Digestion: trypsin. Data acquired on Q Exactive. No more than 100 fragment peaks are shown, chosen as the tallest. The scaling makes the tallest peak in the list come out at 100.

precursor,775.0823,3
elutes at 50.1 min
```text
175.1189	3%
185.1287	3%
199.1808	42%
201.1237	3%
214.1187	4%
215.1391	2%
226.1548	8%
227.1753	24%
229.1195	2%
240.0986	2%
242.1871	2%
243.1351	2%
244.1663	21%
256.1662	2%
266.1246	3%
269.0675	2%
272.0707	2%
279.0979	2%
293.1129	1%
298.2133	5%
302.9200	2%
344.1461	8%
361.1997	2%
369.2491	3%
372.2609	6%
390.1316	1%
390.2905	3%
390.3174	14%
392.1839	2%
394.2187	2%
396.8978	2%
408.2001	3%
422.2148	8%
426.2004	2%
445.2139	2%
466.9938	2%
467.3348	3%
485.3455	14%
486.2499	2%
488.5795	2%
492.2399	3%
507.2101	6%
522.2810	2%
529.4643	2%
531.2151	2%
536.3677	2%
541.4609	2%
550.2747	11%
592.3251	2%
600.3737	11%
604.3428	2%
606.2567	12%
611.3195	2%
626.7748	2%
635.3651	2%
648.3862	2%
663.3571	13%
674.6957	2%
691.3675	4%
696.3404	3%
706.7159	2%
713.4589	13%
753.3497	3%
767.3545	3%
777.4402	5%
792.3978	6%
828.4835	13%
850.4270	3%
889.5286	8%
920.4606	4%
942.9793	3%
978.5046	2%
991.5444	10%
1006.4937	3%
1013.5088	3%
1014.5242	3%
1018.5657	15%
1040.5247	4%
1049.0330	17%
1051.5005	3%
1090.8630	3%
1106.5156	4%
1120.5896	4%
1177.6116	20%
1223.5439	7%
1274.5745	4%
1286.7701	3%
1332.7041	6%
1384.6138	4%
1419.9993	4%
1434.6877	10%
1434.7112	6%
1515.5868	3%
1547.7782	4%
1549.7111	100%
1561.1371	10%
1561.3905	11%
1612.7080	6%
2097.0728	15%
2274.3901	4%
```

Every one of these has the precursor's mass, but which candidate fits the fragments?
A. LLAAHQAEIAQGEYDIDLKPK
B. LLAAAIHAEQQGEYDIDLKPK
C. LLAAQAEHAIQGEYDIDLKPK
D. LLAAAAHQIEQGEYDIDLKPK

Choice D, LLAAAAHQIEQGEYDIDLKPK. Counting the matched b and y ions gives 18 for A, 18 for B, 18 for C and 22 for D.

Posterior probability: 0.99
Peak annotations: 185.1287 [int LA] | 199.1808 [a2] | 201.1237 [int DI-CO] | 214.1187 [int AAA] | 215.1391 [int IE-CO] | 226.1548 [y2-H2O] | 227.1753 [b2] | 229.1195 [int DI] | 242.1871 [int LK] | 243.1351 [int IE] | 244.1663 [y2] | 256.1662 [int LAA] | 266.1246 [int HQ] | 279.0979 [int YD] | 293.1129 [int EY] | 298.2133 [b3] | 344.1461 [int DID] | 369.2491 [b4] | 372.2609 [y3] | 392.1839 [int YDI] | 408.2001 [int AAHQ] | 467.3348 [y4-H2O] | 485.3455 [y4] | 507.2101 [int YDID] | 600.3737 [y5] | 648.3862 [b7] | 713.4589 [y6] | 828.4835 [y7] | 889.5286 [b9] | 991.5444 [y8] | 1013.5088 [y18²⁺] | 1018.5657 [b10] | 1040.5247 [b19²⁺] | 1049.0330 [y19²⁺] | 1120.5896 [y9] | 1177.6116 [y10] | 1332.7041 [b13] | 1434.7112 [y12] | 1547.7782 [y13] | 2097.0728 [y19]